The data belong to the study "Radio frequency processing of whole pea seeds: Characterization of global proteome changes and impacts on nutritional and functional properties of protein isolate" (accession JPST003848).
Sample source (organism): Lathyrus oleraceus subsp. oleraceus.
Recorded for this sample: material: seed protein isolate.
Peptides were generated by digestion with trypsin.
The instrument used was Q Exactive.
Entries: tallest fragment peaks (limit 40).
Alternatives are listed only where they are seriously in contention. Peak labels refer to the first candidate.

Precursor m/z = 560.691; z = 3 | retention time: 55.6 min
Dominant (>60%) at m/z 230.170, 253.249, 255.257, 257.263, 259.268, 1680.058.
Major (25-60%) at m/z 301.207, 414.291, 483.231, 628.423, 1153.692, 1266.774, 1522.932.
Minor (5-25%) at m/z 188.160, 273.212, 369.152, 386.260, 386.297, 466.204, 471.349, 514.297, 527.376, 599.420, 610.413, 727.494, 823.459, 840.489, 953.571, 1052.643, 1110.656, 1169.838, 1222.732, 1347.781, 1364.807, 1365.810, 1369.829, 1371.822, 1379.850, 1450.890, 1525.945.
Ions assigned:
tag ion	230.17
a1	273.21
b1	301.21
y3-17	369.15
a2	386.30
b2	414.29
y4-17	466.20
y4	483.23
b3	527.38
b7^2+	599.42
b4-18	610.41
b4	628.42
b5	727.49
y5-17	823.46
y5	840.49
y6	953.57
y7	1052.64
y8	1153.69
y9	1266.77
y10	1379.85
p	1680.06
Peptide matches:
* [TMT6plex]-AILTVLK[TMT6plex]PND[Dehydrated]R (85%)
* something else (15%)
Modifications: a TMT 6/10/11-plex tag on the N-terminus, a TMT 6/10/11-plex tag on K7 and dehydration on D10
Formula: C71[13C]8H136N18[15N]2O19
Calculated mass: 1679.0500 Da
Explained intensity: 49%
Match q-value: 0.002
Order not fixed by the main ion series: P8-R11